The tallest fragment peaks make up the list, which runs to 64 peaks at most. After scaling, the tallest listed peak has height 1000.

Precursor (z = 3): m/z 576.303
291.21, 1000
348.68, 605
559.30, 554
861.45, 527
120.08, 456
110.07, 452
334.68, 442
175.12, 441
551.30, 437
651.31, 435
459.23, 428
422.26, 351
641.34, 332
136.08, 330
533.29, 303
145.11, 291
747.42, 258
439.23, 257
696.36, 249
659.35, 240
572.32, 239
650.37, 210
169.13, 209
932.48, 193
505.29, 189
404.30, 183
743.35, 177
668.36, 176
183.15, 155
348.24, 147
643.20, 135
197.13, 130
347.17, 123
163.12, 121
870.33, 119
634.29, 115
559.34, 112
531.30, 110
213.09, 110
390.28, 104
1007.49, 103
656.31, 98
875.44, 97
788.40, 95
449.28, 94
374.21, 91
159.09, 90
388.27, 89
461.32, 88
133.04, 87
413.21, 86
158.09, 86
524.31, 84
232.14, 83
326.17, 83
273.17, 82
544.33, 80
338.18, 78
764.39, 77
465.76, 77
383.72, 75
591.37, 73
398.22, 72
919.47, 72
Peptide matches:
1. [iTRAQ4plex]-EWVHVAPLPDTYR | high
Calculated monoisotopic mass: 1725.8960 Da | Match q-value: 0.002 | Taxon: Mus musculus | Observed mass: 1725.887 Da
Peak labels:
  175.12 y1
  338.18 y2
  439.23 y3
  651.31 y5
  764.39 y6
  861.45 y7
  932.48 y8
  559.30 b3
  696.36 b4
  348.68 b4++
  398.22 b5++
  158.09 y1-NH3
  634.29 y5-NH3
  531.30 a3
  326.17 internal-LPD
  110.07 imm(H)
  136.08 imm(Y)
  159.09 imm(W)
  145.11 whole tag
Another precursor seems to contribute: [iTRAQ4plex]-QADLSFSSPVEMK[iTRAQ4plex] [z=3] - y1 291.21, y2 422.26, b3 459.23, y3 551.30, b4 572.32, y4 650.37, b5 659.35, y5 747.42

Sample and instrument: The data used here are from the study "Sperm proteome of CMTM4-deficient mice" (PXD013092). Origin (species): Mus musculus. Conditions of this sample: material: sperm; itraq mix: Cmtm4 knockout and wild type. Proteolytic enzyme: trypsin. Acquisition was done on Q Exactive.